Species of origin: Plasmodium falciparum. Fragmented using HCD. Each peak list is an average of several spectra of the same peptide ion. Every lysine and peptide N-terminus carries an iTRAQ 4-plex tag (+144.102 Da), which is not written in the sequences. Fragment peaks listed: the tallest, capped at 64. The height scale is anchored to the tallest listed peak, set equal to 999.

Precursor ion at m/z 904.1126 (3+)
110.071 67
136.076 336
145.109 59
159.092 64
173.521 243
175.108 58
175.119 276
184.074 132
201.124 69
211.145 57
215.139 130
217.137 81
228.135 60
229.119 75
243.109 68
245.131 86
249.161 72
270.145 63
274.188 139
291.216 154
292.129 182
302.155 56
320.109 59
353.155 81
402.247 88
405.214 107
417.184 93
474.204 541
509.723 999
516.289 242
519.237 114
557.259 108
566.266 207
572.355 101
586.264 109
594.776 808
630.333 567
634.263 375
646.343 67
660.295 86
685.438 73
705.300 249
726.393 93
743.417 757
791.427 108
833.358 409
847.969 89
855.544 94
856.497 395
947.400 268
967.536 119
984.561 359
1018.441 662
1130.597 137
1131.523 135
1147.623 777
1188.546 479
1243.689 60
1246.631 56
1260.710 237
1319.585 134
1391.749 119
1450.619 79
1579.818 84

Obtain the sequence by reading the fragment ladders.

A precursor at m/z 904.1126 with charge 3+ means a neutral mass of 2709.316 Da.

y series, C-terminal end first, starting from the mass of water plus a proton (19.018):
y1 175.119: +156.101 = R
y2 274.188: +99.069 = V
y3 402.247: +128.059 = Q
y4 516.289: +114.042 = N
y5 630.333: +114.044 = N
y6 743.417: +113.084 = L/I
y7 856.497: +113.080 = L/I
y8 984.561: +128.064 = Q
y9 1147.623: +163.062 = Y
y10 1260.710: +113.087 = L/I
y11 1391.749: +131.039 = M
y13 1579.818: +188.069 = possibly G + M, or S + T
From the last y ion up to MH+: 1130.51 = residues not identified by this step

b ladder, read from the N-terminal end, beginning with a proton (1.007):
b? 519.237: +518.230 = residues not identified by this step
b? 634.263: +115.026 = D
b? 705.300: +71.037 = A
b? 833.358: +128.058 = Q
b? 947.400: +114.042 = N
b? 1018.441: +71.041 = A
b? 1131.523: +113.082 = L/I
b? 1188.546: +57.023 = G
b? 1319.585: +131.039 = M
b? 1450.619: +131.034 = M

That gives (518.230 Da)DAQNALGMMLYQLLNNQVR; these steps do not settle the rest. L is written for L/I.

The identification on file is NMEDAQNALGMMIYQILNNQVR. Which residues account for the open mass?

[iTRAQ4plex]-NME weighs 518.228, for the gap of 518.230.
Calculated mass 2709.316 Da; observed 2709.316 Da.

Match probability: 0.99
Peak identities:
136.076  Y immonium
145.109  intact tag
175.119  y1
217.137  int MI-CO
228.135  int LN
243.109  int QN
245.131  int MI
274.188  y2
292.129  int YQ
302.155  int LGM
320.109  int GMM
402.247  y3
405.214  int IYQ
516.289  y4
519.237  b3
630.333  y5
634.263  b4
705.300  b5
726.393  y6-NH3
743.417  y6
833.358  b6
856.497  y7
947.400  b7
967.536  y8-NH3
984.561  y8
1018.441  b8
1130.597  y9-NH3
1131.523  b9
1147.623  y9
1188.546  b10
1243.689  y10-NH3
1260.710  y10
1319.585  b11
1391.749  y11
1450.619  b12
1579.818  y13